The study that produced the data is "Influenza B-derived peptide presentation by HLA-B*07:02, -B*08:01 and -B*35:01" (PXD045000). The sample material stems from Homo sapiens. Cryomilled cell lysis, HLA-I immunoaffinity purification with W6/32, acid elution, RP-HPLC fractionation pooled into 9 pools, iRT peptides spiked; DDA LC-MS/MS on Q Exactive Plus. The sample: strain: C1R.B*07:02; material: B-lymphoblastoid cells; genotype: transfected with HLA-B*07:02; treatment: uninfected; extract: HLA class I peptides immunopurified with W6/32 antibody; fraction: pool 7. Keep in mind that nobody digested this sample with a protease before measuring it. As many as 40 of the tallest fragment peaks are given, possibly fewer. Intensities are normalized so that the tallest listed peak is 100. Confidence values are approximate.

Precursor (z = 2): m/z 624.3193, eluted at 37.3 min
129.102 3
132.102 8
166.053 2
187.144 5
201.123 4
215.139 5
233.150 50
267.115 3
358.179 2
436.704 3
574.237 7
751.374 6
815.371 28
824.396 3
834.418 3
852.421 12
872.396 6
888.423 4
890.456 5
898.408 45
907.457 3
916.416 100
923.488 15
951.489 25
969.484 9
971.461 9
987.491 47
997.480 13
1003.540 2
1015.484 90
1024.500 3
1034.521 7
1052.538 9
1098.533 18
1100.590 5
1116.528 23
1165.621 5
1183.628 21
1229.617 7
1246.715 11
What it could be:
* M(ox)PIREGDTVTL (confidence 99%)
Theoretical neutral mass: 1246.6227 Da
Precursor mass error: +1.0 ppm
Matched intensity: 80%
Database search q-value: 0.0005
Protein: B-cell receptor CD22 (CD22, P20273)
Residues the ladder does not order: R4-D7
Labelled peaks: 916.416: b8, 1015.484: b9, 233.150: y2, 987.491: a9, 898.408: b8-H2O, 815.371: b7, 951.489: b9-CH4SO, 1116.528: b10, 1098.533: b10-H2O, 997.480: b9-H2O, 852.421: b8-CH4SO, 1052.538: b10-CH4SO, 132.102: y1, 751.374: b7-CH4SO, 215.139: y2-H2O, 1100.590: y10, 890.456: y8, 888.423: a8, 201.123: int. TV, 358.179: b3, 1003.540: y9